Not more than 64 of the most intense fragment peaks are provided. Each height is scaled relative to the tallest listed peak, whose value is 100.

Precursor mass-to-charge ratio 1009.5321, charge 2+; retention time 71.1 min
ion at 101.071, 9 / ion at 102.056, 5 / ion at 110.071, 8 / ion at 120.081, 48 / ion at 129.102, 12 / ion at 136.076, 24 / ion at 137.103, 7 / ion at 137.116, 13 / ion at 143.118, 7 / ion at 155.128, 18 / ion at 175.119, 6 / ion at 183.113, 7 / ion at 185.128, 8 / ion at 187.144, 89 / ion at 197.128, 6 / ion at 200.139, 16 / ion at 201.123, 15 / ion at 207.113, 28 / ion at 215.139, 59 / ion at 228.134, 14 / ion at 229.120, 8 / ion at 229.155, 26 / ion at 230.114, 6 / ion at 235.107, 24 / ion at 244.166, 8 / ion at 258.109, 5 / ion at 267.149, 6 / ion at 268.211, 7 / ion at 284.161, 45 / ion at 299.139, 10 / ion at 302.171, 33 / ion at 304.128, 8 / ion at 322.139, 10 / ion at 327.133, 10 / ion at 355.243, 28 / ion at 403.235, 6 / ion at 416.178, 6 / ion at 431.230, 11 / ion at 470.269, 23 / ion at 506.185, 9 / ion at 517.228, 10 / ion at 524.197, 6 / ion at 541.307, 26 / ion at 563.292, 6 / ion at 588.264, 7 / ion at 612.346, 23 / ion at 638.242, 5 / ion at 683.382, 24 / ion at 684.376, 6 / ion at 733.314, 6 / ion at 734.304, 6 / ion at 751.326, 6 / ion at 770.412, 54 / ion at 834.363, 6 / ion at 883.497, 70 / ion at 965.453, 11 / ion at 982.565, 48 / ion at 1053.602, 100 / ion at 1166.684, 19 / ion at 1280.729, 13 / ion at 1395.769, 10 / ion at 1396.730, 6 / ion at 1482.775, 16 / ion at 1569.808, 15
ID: TLSFSSDNIAVLSAAADSIK[Label:13C(6)15N(2)]
Confidence: 0.99
Modifications: a heavy SILAC label on K20; Molecular formula: C81[13C]6H144N20[15N]2O32; Error: +1.9 ppm; Share of listed intensity explained: 80%; Backbone bonds with an ion: 18 of 19; Organism: Homo sapiens; Observed mass: 2017.050 Da; Residues the ladder does not order: T1-L2
Labelled peaks:
ion at 101.071, 9 "unknown" / ion at 102.056, 5 "unknown" / ion at 110.071, 8 "unknown" / ion at 120.081, 48 "imm F" / ion at 129.102, 12 "unknown" / ion at 136.076, 24 "unknown" / ion at 137.103, 7 "unknown" / ion at 137.116, 13 "y1-18" / ion at 143.118, 7 "unknown" / ion at 155.128, 18 "y1" / ion at 175.119, 6 "unknown" / ion at 183.113, 7 "internal LS-18" / ion at 185.128, 8 "internal IA" / ion at 187.144, 89 "a2" / ion at 197.128, 6 "b2-18" / ion at 200.139, 16 "internal NI-28" / ion at 201.123, 15 "internal LS" / ion at 207.113, 28 "internal SF-28" / ion at 215.139, 59 "b2" / ion at 228.134, 14 "internal NI" / ion at 229.120, 8 "unknown" / ion at 229.155, 26 "unknown" / ion at 230.114, 6 "internal SAA" / ion at 235.107, 24 "internal SF" / ion at 244.166, 8 "unknown" / ion at 258.109, 5 "internal AAD" / ion at 267.149, 6 "unknown" / ion at 268.211, 7 "y2" / ion at 284.161, 45 "b3-18" / ion at 299.139, 10 "unknown" / ion at 302.171, 33 "b3" / ion at 304.128, 8 "internal SFS-18" / ion at 322.139, 10 "internal SFS" / ion at 327.133, 10 "unknown" / ion at 355.243, 28 "y3" / ion at 403.235, 6 "unknown" / ion at 416.178, 6 "unknown" / ion at 431.230, 11 "b4-18" / ion at 470.269, 23 "y4" / ion at 506.185, 9 "unknown" / ion at 517.228, 10 "unknown" / ion at 524.197, 6 "unknown" / ion at 541.307, 26 "y5" / ion at 563.292, 6 "unknown" / ion at 588.264, 7 "unknown" / ion at 612.346, 23 "y6" / ion at 638.242, 5 "unknown" / ion at 683.382, 24 "y7" / ion at 684.376, 6 "unknown" / ion at 733.314, 6 "unknown" / ion at 734.304, 6 "unknown" / ion at 751.326, 6 "unknown" / ion at 770.412, 54 "y8" / ion at 834.363, 6 "b8-18" / ion at 883.497, 70 "y9" / ion at 965.453, 11 "b9" / ion at 982.565, 48 "y10" / ion at 1053.602, 100 "y11" / ion at 1166.684, 19 "y12" / ion at 1280.729, 13 "y13" / ion at 1395.769, 10 "y14" / ion at 1396.730, 6 "unknown" / ion at 1482.775, 16 "y15" / ion at 1569.808, 15 "y16"

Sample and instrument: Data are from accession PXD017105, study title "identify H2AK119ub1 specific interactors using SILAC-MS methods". The sample analysed here came from Homo sapiens. The sample: strain: HEK293T; material: nuclear extract pull-down; extract: mononucleosome pull-down, in-gel digest; bait: H2AK119ub1 mononucleosome and unmodified H2A mononucleosome mixed. The protease used was trypsin. Instrument: Q Exactive, HCD.